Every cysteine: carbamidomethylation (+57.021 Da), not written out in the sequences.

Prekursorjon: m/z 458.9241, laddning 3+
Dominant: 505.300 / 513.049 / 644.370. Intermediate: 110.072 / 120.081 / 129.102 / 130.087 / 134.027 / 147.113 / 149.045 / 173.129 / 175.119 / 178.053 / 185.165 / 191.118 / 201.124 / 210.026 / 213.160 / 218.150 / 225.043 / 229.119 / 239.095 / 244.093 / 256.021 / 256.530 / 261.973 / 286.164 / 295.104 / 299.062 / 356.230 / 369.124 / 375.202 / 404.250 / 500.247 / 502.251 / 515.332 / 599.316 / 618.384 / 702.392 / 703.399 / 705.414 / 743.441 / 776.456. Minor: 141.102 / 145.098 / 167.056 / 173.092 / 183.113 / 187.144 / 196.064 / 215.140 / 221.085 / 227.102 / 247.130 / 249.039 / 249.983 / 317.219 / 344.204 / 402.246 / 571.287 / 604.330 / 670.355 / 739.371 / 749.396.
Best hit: DQKGAVASLTSVAK, probability 99%
Modifications: none
Molecular formula: C58H103N17O21
Calculated mass: 1373.7514 Da
Precursor mass error: -0.7 ppm
Explained intensity: 31%
Backbone bonds with an ion: 10 of 13
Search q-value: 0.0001
Precursor neutral mass: 1373.750 Da
Order not shown by the fragments: D1-Q2, K3-A5
Annotation: 129.102 y1-H2O; 130.087 y1-NH3; 147.113 y1; 201.124 y2-NH3; 218.150 y2; 244.093 b2; 317.219 y3; 344.204 y7-H2O^2+; 356.230 internal-KGAV; 404.250 y4; 500.247 b5; 505.300 y5; 599.316 b6; 618.384 y6; 670.355 b7; 705.414 y7; 739.371 b8-H2O; 776.456 y8

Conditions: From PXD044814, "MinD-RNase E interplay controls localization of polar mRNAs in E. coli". The biological source of the sample is Escherichia coli. The sample: strain: chi1488 (minicell-producing); material: minicells (cell poles); extract: anti-GFP pull-down of MS2-GFP-bound RNA, on-bead tryptic digest. Cleaved with trypsin. What were the spectra measured on? Q Exactive Plus. Fragment peaks have been charge-reduced to 1+ wherever their charge could be determined.